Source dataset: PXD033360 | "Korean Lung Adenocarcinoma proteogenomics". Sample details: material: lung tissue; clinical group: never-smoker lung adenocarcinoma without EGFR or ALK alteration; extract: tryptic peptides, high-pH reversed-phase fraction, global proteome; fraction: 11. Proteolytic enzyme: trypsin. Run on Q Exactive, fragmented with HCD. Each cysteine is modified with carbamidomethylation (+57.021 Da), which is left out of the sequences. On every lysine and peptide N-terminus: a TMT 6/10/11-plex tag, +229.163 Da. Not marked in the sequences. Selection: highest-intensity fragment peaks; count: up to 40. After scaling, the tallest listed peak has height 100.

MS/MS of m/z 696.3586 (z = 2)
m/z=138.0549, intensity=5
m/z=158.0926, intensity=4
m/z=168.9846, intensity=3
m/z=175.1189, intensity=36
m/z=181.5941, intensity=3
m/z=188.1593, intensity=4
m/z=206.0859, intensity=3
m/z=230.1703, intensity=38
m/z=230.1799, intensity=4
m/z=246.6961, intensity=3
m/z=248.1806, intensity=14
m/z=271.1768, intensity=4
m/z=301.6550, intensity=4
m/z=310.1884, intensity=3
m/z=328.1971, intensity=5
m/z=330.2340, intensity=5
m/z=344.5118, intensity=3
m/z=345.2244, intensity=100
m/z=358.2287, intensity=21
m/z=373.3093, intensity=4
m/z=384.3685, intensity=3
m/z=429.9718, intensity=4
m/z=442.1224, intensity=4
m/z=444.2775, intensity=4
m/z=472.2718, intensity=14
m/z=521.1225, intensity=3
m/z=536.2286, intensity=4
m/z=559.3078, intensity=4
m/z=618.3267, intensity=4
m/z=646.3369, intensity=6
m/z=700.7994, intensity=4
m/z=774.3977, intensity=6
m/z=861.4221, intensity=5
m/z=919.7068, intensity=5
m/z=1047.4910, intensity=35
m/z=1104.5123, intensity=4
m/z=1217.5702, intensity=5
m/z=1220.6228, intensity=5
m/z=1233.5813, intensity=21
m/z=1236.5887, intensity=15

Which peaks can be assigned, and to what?
y1 at 175.1189, y3 at 345.2244, y6 at 618.3267, b1 at 358.2287, b2 at 472.2718, b3 at 559.3078, b4 at 646.3369, b5 at 774.3977, b6 at 861.4221, b8 at 1047.4910, b9 at 1104.5123, y1-NH3 at 158.0926, y2-NH3 at 271.1768, y3-NH3 at 328.1971, a1 at 330.2340, a2 at 444.2775, cleaved tag at 230.1703

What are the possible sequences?
QNSSQSADGLR - 99%

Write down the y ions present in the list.
y1, y3 and y6.

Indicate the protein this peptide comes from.
Splicing factor U2AF 35 kDa subunit (U2AF1, Q01081), residues 56 to 66.

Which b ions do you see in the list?
b1, b2, b3, b4, b5, b6, b8 and b9.